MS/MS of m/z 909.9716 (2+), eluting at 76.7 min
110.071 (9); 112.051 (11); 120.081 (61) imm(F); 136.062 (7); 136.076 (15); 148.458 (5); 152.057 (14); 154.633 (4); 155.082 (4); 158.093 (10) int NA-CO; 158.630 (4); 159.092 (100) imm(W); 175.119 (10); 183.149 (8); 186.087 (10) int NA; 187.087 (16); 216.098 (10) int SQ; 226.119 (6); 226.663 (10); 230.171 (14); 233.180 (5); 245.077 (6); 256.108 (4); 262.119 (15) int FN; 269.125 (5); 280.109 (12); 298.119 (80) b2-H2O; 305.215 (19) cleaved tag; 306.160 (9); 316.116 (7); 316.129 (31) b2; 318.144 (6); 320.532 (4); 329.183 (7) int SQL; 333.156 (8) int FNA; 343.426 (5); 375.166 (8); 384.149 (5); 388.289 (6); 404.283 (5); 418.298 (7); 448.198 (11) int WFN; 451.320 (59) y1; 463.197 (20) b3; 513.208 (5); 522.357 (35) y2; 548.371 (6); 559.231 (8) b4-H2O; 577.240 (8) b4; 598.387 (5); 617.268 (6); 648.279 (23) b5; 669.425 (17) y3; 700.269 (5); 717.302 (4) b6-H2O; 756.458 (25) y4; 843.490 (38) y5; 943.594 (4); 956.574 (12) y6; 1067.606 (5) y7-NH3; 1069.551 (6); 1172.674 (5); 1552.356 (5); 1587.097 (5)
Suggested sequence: (ac)-SWFNASQLSSFAK(tmtpro)
Probability: 99%
Lower-ranked matches: nothing close
Modified residues: acetylation on the N-terminus and a TMTpro tag on K13
Elemental formula: C78[13C]7H124N18[15N]2O24
Precursor error: +0.7 ppm
Matched intensity: 69%
Backbone bonds with an ion: 10 of 12
From protein: TATA element modulatory factor (TMF1, P82094)
Residues whose order the peaks leave open: S1-W2, S6-Q7

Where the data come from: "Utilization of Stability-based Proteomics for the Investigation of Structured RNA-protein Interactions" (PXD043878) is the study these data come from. Species of origin: Homo sapiens. Sample conditions: strain: LNCaP; material: nuclear lysate. Proteins were cut into peptides with trypsin. Run on Orbitrap Exploris 480, fragmented with HCD.